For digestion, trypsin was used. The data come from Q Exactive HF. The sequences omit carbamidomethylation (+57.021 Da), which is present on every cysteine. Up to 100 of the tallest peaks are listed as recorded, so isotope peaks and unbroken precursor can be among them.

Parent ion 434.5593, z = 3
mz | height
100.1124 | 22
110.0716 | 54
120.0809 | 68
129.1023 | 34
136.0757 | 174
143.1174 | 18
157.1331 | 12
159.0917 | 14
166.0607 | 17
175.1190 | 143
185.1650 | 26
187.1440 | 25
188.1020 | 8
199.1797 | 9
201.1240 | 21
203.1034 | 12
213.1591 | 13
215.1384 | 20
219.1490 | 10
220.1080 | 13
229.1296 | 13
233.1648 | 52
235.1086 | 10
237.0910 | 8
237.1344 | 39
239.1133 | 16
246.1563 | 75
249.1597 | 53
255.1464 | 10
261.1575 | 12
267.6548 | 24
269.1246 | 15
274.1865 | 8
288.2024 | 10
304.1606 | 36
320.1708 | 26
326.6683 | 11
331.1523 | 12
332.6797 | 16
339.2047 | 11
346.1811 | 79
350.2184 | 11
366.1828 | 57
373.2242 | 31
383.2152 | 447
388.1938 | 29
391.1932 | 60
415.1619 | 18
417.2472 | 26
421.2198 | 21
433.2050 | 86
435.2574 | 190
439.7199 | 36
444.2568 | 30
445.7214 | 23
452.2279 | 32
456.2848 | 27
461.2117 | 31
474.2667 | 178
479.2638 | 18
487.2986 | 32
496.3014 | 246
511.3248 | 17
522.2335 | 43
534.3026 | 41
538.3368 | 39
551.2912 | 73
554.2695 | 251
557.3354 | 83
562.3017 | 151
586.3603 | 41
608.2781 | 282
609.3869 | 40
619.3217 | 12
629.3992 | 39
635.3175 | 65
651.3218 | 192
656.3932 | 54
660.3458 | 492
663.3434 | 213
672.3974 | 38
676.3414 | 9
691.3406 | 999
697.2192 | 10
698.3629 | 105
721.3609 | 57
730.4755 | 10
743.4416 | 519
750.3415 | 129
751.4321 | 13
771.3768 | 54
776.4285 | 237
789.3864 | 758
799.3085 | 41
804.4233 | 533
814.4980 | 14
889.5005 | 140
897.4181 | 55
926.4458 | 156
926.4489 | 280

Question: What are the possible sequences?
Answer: YLVHEWGIER, near certain, 99%

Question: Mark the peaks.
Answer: imm H = 110.0716 | imm Y = 136.0757 | imm W = 159.0917 | y1 = 175.1190 | a2 = 249.1597 | y2 = 304.1606 | internal LVH = 350.2184 | y3 = 417.2472 | y4 = 474.2667 | internal LVHE = 479.2638 | y5 = 660.3458 | y6-H2O = 771.3768 | y6 = 789.3864 | y7 = 926.4489
Likely interfering peptide: YRELELIHAR (3+, m/z 433.91): y2 = 246.1563 | b2 = 320.1708 | y3 = 383.2152 | y4 = 496.3014 | b4 = 562.3017 | y5 = 609.3869 | b5 = 691.3406 | b6 = 804.4233